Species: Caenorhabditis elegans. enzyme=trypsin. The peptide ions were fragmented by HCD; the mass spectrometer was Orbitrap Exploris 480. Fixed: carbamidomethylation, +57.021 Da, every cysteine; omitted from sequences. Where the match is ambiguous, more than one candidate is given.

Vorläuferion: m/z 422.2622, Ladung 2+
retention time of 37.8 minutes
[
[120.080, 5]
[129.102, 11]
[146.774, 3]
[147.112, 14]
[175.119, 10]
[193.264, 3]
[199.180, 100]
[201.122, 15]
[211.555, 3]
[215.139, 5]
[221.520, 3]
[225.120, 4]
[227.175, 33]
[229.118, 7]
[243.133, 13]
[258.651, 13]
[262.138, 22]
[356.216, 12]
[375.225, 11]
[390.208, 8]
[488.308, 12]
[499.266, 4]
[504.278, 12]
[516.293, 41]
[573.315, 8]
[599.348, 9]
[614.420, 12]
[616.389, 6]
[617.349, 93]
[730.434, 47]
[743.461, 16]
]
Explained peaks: y1 +K (147.112), y2 +D (262.138), y3 +I (375.225), y4 +L (488.308), y5 +E (617.349), y6 +L (730.434), b2 +IL (227.175), b3 +E (356.216), y1-H2O (129.102), a2 (199.180), int. ID-CO (201.122), int. LE-CO (215.139), int. ID (229.118), int. LE (243.133)
Top hit: ILELIDK
Posterior probability: 90%
Close rivals: none in contention
Modifications: none | Monoisotopic mass: 842.5113 Da | Mass error: -1.7 ppm | Backbone bonds with an ion: 6 of 6 | Order not fixed by the main ion series: none